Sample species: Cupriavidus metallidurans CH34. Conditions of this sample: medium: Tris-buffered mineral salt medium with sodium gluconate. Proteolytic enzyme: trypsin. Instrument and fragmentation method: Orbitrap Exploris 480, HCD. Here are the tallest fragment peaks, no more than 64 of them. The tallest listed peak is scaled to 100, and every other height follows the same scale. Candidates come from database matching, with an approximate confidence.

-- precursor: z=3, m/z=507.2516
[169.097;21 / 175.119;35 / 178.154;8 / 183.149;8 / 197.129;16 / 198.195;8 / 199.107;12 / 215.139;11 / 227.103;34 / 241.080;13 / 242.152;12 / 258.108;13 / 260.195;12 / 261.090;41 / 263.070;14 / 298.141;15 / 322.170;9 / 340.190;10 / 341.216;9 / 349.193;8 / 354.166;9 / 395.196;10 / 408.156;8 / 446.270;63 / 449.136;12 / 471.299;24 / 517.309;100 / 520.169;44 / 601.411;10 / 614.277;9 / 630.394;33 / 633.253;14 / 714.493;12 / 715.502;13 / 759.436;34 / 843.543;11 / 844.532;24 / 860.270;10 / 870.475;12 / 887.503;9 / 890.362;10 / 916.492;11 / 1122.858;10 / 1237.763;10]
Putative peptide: M[+15.9949]DEGALQELAASIR (99%)
Formula: C62H106N18O24S
Explained intensity: 50%
Bonds covered: 9 of 13
Protein match: Exonuclease involved in chromosome partitioning ParB (parB, Q1LHK1)
Precursor neutral mass: 1518.733 Da
Residues the ladder does not order: M1-D2, E3-G4, A11-I13
Identified fragments: 175.119 y1, 242.152 int. LQ, 258.108 int. QE, 263.070 b2, 446.270 y4, 449.136 b4, 517.309 y5, 520.169 b5, 630.394 y6, 633.253 b6, 759.436 y7, 870.475 y8-NH3, 887.503 y8, 890.362 b8